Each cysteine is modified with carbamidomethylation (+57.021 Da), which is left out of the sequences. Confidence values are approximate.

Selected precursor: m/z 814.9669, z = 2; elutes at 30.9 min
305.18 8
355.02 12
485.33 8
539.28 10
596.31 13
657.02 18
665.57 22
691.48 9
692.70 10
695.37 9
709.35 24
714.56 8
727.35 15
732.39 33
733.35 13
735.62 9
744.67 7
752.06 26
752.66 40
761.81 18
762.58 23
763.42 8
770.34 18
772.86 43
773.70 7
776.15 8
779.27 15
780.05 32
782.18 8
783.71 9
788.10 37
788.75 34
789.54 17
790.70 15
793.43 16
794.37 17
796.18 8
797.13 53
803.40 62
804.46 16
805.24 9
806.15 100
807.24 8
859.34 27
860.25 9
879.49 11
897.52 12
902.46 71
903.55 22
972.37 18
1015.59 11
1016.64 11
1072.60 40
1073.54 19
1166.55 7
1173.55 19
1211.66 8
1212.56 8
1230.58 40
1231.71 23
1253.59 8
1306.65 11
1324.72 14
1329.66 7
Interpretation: LSVVGTGIVANAEIASK (confidence 0.99)
Modified residues: none
Calculated monoisotopic mass: 1627.9145 Da
Intensity explained: 49%
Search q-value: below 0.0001
Peak labels: 305.18 is y3+, 539.28 is b6-H2O+, 596.31 is b7-H2O+, 665.57 is y14++, 709.35 is b8-H2O+, 727.35 is b8+, 732.39 is y7+, 733.35 is y7+ iso1, 803.40 is y8+, 804.46 is y8+ iso1, 806.15 is p-H2O++, 879.49 is b10-H2O+, 897.52 is b10+, 902.46 is y9+, 903.55 is y9+ iso1, 1015.59 is y10+, 1072.60 is y11+, 1073.54 is y11+ iso1, 1173.55 is y12+, 1211.66 is b13+, 1230.58 is y13+, 1231.71 is y13+ iso1, 1306.65 is b14-H2O+, 1324.72 is b14+, 1329.66 is y14+

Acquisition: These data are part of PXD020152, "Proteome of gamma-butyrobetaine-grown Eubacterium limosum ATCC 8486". The sample originates from Eubacterium limosum. Recorded for this sample: strain: ATCC 8486; genome: CP019962.1; material: cells; treatment: gamma-butyrobetaine as growth substrate; dose: 50 mM; medium: defined anaerobic low salt medium. Enzyme: trypsin. Instrument of acquisition: Orbitrap Fusion. MS2 resolution: low (0.5 m/z tolerance).